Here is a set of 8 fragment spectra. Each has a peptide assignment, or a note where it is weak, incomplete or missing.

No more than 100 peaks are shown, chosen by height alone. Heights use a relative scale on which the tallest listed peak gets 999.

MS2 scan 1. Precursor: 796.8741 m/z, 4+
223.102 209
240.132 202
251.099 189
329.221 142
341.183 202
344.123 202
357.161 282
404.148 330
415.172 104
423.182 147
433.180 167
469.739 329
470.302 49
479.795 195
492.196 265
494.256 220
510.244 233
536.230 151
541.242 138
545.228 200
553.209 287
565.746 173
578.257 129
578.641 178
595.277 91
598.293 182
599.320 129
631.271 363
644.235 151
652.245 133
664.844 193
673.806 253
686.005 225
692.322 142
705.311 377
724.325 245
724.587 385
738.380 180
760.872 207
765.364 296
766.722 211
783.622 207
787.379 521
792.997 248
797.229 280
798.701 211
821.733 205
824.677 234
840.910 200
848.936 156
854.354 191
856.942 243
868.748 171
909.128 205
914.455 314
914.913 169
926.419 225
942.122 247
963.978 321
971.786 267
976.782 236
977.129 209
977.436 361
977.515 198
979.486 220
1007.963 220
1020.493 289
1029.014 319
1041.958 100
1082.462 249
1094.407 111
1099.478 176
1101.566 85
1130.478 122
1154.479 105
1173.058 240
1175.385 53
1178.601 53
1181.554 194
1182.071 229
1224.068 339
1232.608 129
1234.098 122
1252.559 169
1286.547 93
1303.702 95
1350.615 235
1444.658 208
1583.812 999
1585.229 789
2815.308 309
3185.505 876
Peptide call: EKDYWTC(+57.02)FEVNEKEEAERPLHFAEK (probable)
Mods: carbamidomethylation on C7
Precursor mass error: +2.0 ppm
Source protein: Arf-GAP with Rho-GAP domain, ANK repeat and PH domain-containing protein 1 (Arap1, Q4LDD4)
Protein positions: 1218-1242
Marked peaks: 240.132 (b(2)-H2O), 492.196 (b(7)++), 494.256 (y(4)), 536.230 (b(4)), 599.320 (y(10)++), 821.733 (y(20)+++), 856.942 (y(14)++), 1101.566 (y(18)++), 1130.478 (b(8)), 1173.058 (y(19)-NH3++), 1181.554 (y(19)++), 1583.812 (y(13))

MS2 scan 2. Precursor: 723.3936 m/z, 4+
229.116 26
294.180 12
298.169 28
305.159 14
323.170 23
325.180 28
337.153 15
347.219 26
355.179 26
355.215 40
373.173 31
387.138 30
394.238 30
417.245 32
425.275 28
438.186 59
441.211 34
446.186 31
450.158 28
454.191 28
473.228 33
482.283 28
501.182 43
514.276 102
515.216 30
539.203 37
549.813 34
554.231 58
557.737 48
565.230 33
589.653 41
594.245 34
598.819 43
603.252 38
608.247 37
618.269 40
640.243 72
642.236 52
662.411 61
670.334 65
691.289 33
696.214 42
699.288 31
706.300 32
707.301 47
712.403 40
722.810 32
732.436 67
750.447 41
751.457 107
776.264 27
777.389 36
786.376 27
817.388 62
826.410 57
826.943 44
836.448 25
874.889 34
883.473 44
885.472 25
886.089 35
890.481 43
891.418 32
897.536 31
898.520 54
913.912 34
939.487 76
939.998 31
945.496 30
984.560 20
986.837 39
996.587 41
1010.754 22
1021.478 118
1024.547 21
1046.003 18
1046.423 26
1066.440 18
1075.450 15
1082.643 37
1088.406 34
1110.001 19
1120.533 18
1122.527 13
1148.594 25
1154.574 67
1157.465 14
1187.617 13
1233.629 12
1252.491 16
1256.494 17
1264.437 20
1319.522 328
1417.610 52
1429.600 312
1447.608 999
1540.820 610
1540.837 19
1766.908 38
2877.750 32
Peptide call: KQPVPISFVEPQPPLLVSAHEDGHLR (probable)
Mods: none
Precursor mass error: -1.7 ppm
Source protein: WD repeat-containing protein 64 (Wdr64, Q9D565)
Protein positions: 768-793
Marked peaks: 294.180 (internal PVP), 323.170 (internal PQP), 482.283 (y(4)), 514.276 (y(14)+++), 732.436 (b(7)-H2O), 750.447 (b(7)), 883.473 (y(16)++), 939.487 (y(17)-NH3++), 996.587 (b(9)), 1021.478 (y(9)), 1120.533 (y(10)), 1233.629 (y(11)), 1540.820 (y(14))

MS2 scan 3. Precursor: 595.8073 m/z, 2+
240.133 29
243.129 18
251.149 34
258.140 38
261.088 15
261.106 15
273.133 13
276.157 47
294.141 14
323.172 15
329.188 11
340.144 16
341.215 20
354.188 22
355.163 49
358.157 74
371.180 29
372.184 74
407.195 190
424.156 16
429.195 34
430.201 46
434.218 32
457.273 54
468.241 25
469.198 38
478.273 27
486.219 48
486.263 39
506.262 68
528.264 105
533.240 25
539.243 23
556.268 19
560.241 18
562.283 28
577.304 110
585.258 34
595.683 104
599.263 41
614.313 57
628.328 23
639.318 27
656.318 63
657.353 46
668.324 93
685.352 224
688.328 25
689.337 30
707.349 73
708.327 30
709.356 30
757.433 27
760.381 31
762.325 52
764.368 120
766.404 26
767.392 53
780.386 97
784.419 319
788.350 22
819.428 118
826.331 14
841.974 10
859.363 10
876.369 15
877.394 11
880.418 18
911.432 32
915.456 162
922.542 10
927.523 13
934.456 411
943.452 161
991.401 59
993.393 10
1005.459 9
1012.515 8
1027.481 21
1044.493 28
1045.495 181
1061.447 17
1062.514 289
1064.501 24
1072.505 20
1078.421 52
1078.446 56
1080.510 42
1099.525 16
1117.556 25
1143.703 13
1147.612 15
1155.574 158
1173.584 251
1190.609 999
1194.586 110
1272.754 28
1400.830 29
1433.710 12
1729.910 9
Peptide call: KQDIEAVMEK (confident)
Mods: none
Precursor mass error: -1.0 ppm
Source protein: Golgi-associated RAB2B interactor protein 3 (Garin3, Q5STT6)
Protein positions: 631-640
Marked peaks: 240.133 (b(2)-NH3), 258.140 (y(2)-H2O), 261.088 (internal ME), 276.157 (y(2)), 355.163 (b(3)-NH3), 372.184 (b(3)), 407.195 (y(3)), 429.195 (internal DIEA), 468.241 (b(4)-NH3), 486.219 (internal QDIE), 506.262 (y(4)), 577.304 (y(5)), 614.313 (b(5)), 657.353 (a(6)), 668.324 (b(6)-NH3), 685.352 (b(6)), 688.328 (y(6)-H2O), 766.404 (b(7)-H2O), 767.392 (b(7)-NH3), 784.419 (b(7)), 819.428 (y(7)), 915.456 (b(8)), 934.456 (y(8)), 1027.481 (b(9)-NH3), 1044.493 (b(9)), 1045.495 (y(9)-NH3), 1062.514 (y(9)), 1190.609 (p)

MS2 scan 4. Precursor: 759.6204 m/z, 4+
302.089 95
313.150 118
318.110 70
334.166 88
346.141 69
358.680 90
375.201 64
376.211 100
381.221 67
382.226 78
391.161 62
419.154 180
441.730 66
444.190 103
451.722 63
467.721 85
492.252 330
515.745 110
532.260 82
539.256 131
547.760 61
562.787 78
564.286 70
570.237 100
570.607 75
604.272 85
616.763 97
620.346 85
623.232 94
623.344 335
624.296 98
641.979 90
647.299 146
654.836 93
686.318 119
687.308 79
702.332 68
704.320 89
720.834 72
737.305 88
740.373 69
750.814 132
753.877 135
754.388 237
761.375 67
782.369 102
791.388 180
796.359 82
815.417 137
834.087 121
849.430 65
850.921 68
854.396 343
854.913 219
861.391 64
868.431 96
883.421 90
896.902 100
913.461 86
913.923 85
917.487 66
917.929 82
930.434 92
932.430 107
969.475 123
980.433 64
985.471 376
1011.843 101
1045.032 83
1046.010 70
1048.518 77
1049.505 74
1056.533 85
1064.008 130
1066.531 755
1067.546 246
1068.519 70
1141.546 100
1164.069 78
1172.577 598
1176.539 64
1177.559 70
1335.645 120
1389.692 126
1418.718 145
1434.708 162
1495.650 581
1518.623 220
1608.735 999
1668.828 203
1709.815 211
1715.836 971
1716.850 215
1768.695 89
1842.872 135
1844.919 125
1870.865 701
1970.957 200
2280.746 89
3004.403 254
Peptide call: DSSFVLEDHRGDHLVYVPSQMLEPHK (probable)
Mods: none
Precursor mass error: -2.7 ppm
Source protein: Collagen alpha-5(VI) chain (Col6a5, A6H584)
Protein positions: 2250-2275
Marked peaks: 313.150 (internal PSQ), 381.221 (y(3)), 419.154 (b(4)-H2O), 441.730 (y(7)++), 444.190 (internal PSQM), 492.252 (y(4)-H2O), 623.344 (y(5)), 624.296 (b(16)+++), 686.318 (internal PSQMLE), 754.388 (y(6)), 761.375 (b(20)+++), 796.359 (b(14)-NH3++), 834.087 (y(21)+++), 854.396 (b(15)++), 969.475 (y(8)), 985.471 (b(17)++), 1048.518 (y(9)-H2O), 1049.505 (y(9)-NH3), 1066.531 (y(9)), 1068.519 (b(19)-H2O++), 1141.546 (b(20)++), 1495.650 (b(13)), 1608.735 (b(14)), 1842.872 (a(16)), 1870.865 (b(16))

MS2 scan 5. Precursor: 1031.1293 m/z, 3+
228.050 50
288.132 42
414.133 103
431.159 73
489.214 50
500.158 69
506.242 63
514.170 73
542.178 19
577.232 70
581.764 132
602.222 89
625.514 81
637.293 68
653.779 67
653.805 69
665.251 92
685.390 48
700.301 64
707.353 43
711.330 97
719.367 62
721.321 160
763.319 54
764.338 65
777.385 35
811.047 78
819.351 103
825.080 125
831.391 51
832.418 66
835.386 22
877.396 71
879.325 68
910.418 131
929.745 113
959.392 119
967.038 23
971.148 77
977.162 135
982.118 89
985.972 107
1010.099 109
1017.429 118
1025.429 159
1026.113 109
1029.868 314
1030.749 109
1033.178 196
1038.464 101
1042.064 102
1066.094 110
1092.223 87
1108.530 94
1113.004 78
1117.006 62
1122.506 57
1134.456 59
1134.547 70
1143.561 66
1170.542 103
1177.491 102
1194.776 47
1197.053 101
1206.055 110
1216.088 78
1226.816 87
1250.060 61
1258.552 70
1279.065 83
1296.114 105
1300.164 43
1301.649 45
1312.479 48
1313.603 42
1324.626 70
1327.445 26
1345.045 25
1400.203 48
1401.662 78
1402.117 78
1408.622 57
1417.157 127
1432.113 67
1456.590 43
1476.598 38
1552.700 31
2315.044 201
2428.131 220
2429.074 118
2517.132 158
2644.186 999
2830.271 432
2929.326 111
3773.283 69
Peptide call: YKDSTSLDQSPTDIPVHEDDALSEWNE (probable)
Mods: none
Precursor mass error: +2.7 ppm
Source protein: Sperm acrosome membrane-associated protein 1 (Spaca1, Q9DA48)
Protein positions: 279-305
Marked peaks: 431.159 (y(3)-NH3), 577.232 (y(4)), 653.805 (b(12)-NH3++), 777.385 (b(7)-H2O), 910.418 (b(8)), 1038.464 (b(9)), 1122.506 (b(20)++), 1206.055 (b(22)-NH3++), 1313.603 (b(24)-H2O++), 2315.044 (b(21)), 2428.131 (b(22)), 2644.186 (b(24)), 2830.271 (b(25))

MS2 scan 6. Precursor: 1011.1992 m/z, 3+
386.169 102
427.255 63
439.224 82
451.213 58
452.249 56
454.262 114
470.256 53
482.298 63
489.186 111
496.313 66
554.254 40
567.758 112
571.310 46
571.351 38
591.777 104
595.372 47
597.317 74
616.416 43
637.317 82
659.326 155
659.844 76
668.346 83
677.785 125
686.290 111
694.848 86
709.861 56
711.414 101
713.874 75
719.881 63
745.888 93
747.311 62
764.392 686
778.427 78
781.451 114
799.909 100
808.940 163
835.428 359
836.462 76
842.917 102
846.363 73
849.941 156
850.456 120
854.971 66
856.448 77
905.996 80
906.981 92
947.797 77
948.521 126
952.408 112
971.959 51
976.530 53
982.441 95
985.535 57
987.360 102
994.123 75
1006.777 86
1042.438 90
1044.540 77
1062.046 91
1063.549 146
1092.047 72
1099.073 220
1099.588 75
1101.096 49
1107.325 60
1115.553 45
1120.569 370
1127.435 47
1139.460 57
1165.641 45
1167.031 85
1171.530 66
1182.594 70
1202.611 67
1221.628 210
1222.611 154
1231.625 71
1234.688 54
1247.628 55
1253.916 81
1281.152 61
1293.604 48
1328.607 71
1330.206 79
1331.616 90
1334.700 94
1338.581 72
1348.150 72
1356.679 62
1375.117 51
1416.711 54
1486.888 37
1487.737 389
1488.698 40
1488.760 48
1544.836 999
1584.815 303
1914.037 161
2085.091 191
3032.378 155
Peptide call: TTGLVVGSGHGTSYVAPIITGDLAPIDTYR (confident)
Mods: none
Precursor mass error: +3.1 ppm
Source protein: Actin-like 11 (Actl11, Q9D5V1)
Protein positions: 991-1020
Marked peaks: 439.224 (y(3)), 454.262 (b(5)-H2O), 482.298 (internal PIITG), 554.254 (y(4)), 571.351 (b(6)), 659.326 (b(14)++), 764.392 (y(6)), 835.428 (y(7)), 905.996 (b(19)++), 948.521 (y(8)), 1062.046 (y(20)++), 1063.549 (y(9)), 1099.073 (b(23)++), 1120.569 (y(10)), 1202.611 (y(23)++), 1221.628 (y(11)), 1222.611 (y(24)-NH3++), 1330.206 (y(26)++), 1334.700 (y(12)), 1416.711 (b(15)), 1487.737 (b(16)), 1544.836 (y(14)), 1584.815 (b(17))

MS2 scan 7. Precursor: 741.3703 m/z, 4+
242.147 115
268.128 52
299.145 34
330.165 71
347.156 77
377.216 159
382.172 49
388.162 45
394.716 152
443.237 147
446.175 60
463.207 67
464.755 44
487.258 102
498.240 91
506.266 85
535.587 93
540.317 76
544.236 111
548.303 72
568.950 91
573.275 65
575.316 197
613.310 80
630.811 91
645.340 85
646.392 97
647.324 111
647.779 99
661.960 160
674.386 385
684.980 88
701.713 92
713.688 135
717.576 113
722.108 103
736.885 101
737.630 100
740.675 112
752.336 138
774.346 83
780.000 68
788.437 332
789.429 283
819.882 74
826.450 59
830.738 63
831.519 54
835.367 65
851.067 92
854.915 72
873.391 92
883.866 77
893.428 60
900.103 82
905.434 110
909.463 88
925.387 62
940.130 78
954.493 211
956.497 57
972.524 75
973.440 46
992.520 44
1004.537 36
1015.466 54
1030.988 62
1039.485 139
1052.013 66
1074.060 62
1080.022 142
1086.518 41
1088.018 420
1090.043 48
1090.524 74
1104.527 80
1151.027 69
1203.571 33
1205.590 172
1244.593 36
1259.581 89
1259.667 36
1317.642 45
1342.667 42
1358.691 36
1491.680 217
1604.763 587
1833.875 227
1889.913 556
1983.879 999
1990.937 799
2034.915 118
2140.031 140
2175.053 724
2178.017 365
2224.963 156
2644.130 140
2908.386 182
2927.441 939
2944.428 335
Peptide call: KTFPTVNPSTGEVIC(+57.02)QVAEGNKEDVDK (probable)
Mods: carbamidomethylation on C15
Precursor mass error: +4.4 ppm
Source protein: Aldehyde dehydrogenase, mitochondrial (Aldh2, P47738)
Protein positions: 54-80
Marked peaks: 377.216 (b(3)), 388.162 (internal C(+57.02)QV), 394.716 (b(7)++), 443.237 (b(8)++), 535.587 (y(14)+++), 575.316 (b(5)), 646.392 (a(6)), 674.386 (b(6)), 788.437 (b(7)), 954.493 (b(9)-H2O), 956.497 (b(18)-H2O++), 972.524 (b(9)), 1015.466 (y(9)-H2O), 1030.988 (y(19)-NH3++), 1039.485 (y(19)++), 1086.518 (y(10)-H2O), 1088.018 (y(20)++), 1104.527 (y(10)), 1203.571 (y(11)), 1342.667 (b(25)-NH3++), 1358.691 (b(13)), 1491.680 (y(13)), 1604.763 (y(14)), 1889.913 (y(17)), 1990.937 (y(18)), 2175.053 (y(20))

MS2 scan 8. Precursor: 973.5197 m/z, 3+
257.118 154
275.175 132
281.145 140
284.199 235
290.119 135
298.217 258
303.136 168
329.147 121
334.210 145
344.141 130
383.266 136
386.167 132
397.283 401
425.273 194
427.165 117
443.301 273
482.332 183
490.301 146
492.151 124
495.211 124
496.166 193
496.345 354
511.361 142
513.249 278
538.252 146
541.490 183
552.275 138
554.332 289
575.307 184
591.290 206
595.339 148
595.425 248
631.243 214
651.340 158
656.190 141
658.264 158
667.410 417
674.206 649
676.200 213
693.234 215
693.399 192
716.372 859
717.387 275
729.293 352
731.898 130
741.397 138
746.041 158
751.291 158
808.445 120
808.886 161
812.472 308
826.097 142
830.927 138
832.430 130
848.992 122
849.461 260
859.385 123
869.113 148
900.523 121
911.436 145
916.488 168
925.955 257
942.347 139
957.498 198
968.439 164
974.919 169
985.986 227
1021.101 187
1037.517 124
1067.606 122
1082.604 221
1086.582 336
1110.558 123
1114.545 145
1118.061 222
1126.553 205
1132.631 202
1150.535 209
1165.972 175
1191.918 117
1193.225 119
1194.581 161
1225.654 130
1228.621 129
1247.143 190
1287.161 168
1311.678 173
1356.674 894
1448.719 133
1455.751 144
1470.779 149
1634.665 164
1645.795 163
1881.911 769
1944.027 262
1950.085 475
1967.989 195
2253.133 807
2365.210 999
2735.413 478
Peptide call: AILQQLGLNSTC(+57.02)DDSILVKTVC(+57.02)GVVSK (possible)
Marked peaks: 298.217 (b(3)), 554.332 (b(5)), 667.410 (b(6)), 832.430 (y(8)-NH3), 849.461 (y(8)), 1118.061 (y(21)-NH3++), 1126.553 (y(21)++), 1247.143 (y(23)++), 1967.989 (y(18)), 2365.210 (y(22))

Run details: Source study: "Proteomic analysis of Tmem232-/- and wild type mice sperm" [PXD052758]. organism=Mus musculus. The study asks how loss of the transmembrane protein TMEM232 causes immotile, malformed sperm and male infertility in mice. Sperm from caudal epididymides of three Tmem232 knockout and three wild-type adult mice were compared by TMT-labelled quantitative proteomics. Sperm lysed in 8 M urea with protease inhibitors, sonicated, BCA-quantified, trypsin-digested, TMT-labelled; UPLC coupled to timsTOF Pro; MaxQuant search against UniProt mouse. Protein digestion was performed with trypsin. What were the spectra measured on? timsTOF Pro. Note that fragments of known charge are reported as if singly charged.